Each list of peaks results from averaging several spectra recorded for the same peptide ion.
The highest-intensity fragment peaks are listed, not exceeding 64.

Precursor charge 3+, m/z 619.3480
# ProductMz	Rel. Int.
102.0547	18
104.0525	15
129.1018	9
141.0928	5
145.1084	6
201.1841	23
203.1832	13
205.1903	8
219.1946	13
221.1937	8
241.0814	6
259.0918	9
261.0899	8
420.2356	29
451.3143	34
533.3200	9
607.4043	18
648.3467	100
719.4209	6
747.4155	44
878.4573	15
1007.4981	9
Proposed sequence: [+304.2054]-DLDVMEELGVK[+304.2054] (99%)
Formula: C67[13C]14H138N18[15N]2O26S | Monoisotopic mass: 1855.0222 Da | Matched intensity: 79% | Bond coverage: 8 of 10 | Protein match: Myrosinase 2 (TGG2, Q9C5C2) | Position in protein: 112-122 | Organism: Arabidopsis thaliana
Fragment ions: y(1) (451.3143); y(3) (607.4043); b(1) (420.2356); b(2) (533.3200); b(3) (648.3467); b(4) (747.4155); b(5) (878.4573); b(6) (1007.4981); a(4) (719.4209); int(EE-H2O) (241.0814); int(EE) (259.0918); int(ME) (261.0899); Imm-E (102.0547); Imm-M (104.0525)

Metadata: Origin (species): Arabidopsis thaliana. Frag. method: HCD.